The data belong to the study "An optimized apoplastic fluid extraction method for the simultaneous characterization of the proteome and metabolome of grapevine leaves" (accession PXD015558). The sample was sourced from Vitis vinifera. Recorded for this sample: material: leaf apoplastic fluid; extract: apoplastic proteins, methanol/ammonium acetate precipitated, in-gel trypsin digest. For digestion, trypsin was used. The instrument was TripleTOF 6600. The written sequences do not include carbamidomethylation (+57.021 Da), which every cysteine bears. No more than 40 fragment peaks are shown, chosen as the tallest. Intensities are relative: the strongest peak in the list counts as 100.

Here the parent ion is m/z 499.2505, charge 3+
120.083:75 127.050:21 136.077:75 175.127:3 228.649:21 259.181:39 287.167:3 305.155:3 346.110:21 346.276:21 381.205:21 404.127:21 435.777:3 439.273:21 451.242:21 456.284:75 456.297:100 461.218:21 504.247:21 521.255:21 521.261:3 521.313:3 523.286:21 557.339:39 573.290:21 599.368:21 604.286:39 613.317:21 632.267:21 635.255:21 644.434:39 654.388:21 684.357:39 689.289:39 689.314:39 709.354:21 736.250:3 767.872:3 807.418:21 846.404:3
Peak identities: {"456.297": "y4", "120.083": "Imm-F", "136.077": "Imm-Y", "259.181": "a2", "557.339": "y5", "604.286": "a5", "689.314": "b6", "228.649": "y4^2", "439.273": "y4-NH3", "504.247": "b4", "632.267": "b5", "807.418": "y7", "287.167": "b2"}
Ranking: {"[Delta:H(2)C(2)]-FLCGQGYSTPALR": "85%", "none of these": "15%"}
Calculated monoisotopic mass: 1494.7289 Da; Mass error: +0.5 ppm; Backbone bonds with an ion: 6 of 12; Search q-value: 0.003; Source protein: Cucumisin (VIT_13s0019g02490, F6HNS9); Measured neutral mass: 1494.730 Da; Order taken from the database: F1-L2, C3-G4, Y7-S8, P10-R13